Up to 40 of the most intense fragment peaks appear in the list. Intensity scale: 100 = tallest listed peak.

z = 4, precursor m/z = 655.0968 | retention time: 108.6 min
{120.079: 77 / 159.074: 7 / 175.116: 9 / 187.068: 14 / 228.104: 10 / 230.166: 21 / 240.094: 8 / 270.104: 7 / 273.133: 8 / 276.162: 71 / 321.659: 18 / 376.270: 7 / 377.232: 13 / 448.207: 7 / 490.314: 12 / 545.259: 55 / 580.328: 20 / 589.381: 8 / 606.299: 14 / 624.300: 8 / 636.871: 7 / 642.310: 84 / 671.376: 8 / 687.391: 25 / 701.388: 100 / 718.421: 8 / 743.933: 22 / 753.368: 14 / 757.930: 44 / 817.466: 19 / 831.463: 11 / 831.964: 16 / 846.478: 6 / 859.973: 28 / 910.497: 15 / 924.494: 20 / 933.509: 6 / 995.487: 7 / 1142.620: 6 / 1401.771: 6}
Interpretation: [TMT6plex]-FIVEGLRDLELFGEQPPGDTR - probable
Elemental formula: C115[13C]4H186N29[15N]O36; Calculated monoisotopic mass: 2616.3751 Da; Mass error: -6.5 ppm; Backbone bonds with an ion: 16 of 20; Source protein: STE20-related kinase adapter protein alpha (Strada, Q3UUJ4); Observed mass: 2616.358 Da
Ion assignments: {"120.079": "immonium F", "159.074": "internal-EG-CO", "175.116": "y_1", "187.068": "internal-EG", "230.166": "intact tag", "270.104": "internal-PGD", "273.133": "y_5(2+)", "276.162": "y_2", "321.659": "y_6(2+)", "377.232": "b_1", "448.207": "y_4", "490.314": "b_2", "545.259": "y_5", "580.328": "b_8(2+)", "589.381": "b_3", "624.300": "y_6-H2O", "636.871": "b_9(2+)", "642.310": "y_6", "701.388": "b_10(2+)", "718.421": "b_4", "757.930": "b_11(2+)", "831.463": "b_12(2+)", "831.964": "b_12(2+) M+1", "859.973": "b_13(2+)", "924.494": "b_14(2+)", "1142.620": "b_8-NH3", "1401.771": "b_10"}

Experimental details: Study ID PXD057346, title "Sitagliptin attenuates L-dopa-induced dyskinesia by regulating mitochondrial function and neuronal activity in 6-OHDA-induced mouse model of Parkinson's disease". Organism(s): Mus musculus. Proteins were digested with trypsin. The measurements used Orbitrap Exploris 240 as the mass spectrometer and HCD for fragmentation.